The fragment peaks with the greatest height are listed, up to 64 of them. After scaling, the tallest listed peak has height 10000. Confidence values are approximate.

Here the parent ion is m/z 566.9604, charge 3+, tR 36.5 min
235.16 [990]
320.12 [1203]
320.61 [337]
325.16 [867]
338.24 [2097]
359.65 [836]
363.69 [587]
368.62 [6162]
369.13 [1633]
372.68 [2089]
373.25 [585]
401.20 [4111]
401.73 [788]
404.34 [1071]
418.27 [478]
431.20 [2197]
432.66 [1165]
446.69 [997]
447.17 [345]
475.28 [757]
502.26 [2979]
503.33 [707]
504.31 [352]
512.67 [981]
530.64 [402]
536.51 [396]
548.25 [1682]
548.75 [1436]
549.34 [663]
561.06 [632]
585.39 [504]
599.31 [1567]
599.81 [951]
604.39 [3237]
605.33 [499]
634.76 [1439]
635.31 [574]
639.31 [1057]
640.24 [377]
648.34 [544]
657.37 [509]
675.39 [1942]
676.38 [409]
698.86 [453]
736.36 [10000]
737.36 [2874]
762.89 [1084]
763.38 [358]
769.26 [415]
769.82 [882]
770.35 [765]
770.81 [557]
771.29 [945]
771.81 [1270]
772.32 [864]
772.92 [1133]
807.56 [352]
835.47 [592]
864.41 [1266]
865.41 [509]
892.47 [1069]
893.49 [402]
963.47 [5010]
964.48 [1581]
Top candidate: [TMTpro]-VAEAC[Carbamidomethyl]GAPHAGAQR
Confidence: very high, 99%
Modified residues: a TMTpro tag on the N-terminus and carbamidomethylation on C5 | Molecular formula: C64[13C]7H116N22[15N]2O22S | Theoretical neutral mass: 1697.8592 Da | Mass error: +0.1 ppm | Protein match: Methylmalonyl-CoA mutase (KY5_0405, A0A291Q1M1) | Location: 292-305 | Species: Streptomyces formicae | Residues whose order the peaks leave open: G11-A12
Annotated peaks:
mz,ion
320.12,y6(2+)
368.62,y7(2+)
404.34,y8(2+) or b1
431.20,y4
432.66,y9(2+) or y13(3+)
475.28,b2
502.26,y5
503.33,y5 M+1
512.67,y10(2+)
548.25,y11(2+)
599.31,b9(2+)
604.39,b3
605.33,b3 M+1
634.76,b10(2+)
639.31,y6
640.24,y6 M+1
648.34,y13(2+)
657.37,b4-H2O
675.39,b4
676.38,b4 M+1
698.86,b12(2+)
736.36,y7
737.36,y7 M+1
762.89,b13(2+)
835.47,b5
864.41,y9
865.41,y9 M+1
892.47,b6
893.49,b6 M+1
963.47,b7
964.48,b7 M+1

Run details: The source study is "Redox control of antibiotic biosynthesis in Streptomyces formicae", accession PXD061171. Sample: Streptomyces formicae. Protease: trypsin. Run on Orbitrap Eclipse, fragmented with CID. Expect fragment mass errors of up to 0.5 m/z.